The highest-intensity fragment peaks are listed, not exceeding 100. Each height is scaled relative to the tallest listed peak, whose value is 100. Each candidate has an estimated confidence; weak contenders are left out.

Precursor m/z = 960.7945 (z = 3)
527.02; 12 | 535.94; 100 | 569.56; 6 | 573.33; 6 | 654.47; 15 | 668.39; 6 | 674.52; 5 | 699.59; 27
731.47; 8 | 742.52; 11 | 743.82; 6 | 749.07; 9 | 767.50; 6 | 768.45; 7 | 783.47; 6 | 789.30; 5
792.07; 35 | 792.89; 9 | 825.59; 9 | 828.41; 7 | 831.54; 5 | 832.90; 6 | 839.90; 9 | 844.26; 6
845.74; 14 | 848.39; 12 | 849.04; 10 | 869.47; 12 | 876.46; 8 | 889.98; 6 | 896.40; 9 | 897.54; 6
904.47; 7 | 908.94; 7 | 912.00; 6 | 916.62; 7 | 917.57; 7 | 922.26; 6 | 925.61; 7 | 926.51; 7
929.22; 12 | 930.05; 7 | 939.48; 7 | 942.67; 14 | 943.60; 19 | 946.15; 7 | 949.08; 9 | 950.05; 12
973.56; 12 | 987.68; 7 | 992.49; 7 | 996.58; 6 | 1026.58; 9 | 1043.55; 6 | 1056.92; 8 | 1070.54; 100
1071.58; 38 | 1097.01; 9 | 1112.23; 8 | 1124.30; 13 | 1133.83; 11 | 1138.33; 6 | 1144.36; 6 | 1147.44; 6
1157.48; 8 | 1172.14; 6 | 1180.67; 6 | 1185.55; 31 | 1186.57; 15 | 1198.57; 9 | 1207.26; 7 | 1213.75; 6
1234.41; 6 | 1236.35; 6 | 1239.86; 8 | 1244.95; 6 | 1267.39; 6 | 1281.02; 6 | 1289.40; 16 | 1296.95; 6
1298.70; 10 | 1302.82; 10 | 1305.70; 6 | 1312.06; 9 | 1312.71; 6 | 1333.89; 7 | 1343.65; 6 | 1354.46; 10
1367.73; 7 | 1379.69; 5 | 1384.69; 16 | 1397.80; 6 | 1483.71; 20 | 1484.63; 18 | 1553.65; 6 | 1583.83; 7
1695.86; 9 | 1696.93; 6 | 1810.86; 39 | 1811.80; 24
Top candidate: GEAPLWNEEDGWVVLDPPSDTAVVER
Probability correct: 99%
Molecular formula: C128H190N32O44
Mass error: +0.1 ppm
Explained intensity: 57%
Bonds covered: 18 of 25
Stretches of unproven order: G1-A3, P4-L5, D10-G11, S19-D20, A22-V23, E25-R26
Fragment ions: y10^2+ (535.94), y5 (573.33), b6 (654.47), y6 (674.52), y13^2+ (699.59), b13^2+ (742.52), y14^2+ (749.07), b7 (768.45), b14^2+ (792.07), b15^2+ (848.39), a8 (869.47), y8 (876.46), y9 (973.56), y18^2+ (992.49), b9 (1026.58), y19^2+ (1056.92), y10 (1070.54), y10 iso1 (1071.58), y11 (1185.55), y11 iso1 (1186.57), b11 (1198.57), y21^2+ (1207.26), b23^2+ (1239.86), b24^2+ (1289.40), y12 (1298.70), y23^2+ (1312.06), b12 (1384.69), y13 (1397.80), b13 (1483.71), b13 iso1 (1484.63), b15 (1695.86), b15 iso1 (1696.93), b16 (1810.86), b16 iso1 (1811.80)

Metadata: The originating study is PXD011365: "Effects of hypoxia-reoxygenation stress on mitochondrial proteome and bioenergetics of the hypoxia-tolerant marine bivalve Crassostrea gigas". The sample was prepared from Magallana gigas. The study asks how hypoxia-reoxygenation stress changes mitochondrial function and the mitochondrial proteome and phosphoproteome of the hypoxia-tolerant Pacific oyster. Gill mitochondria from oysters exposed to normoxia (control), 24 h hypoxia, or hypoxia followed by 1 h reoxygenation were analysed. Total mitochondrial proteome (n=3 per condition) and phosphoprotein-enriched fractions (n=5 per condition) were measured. Proteins were proteolysed with trypsin. Fragment tolerance: 0.5 m/z.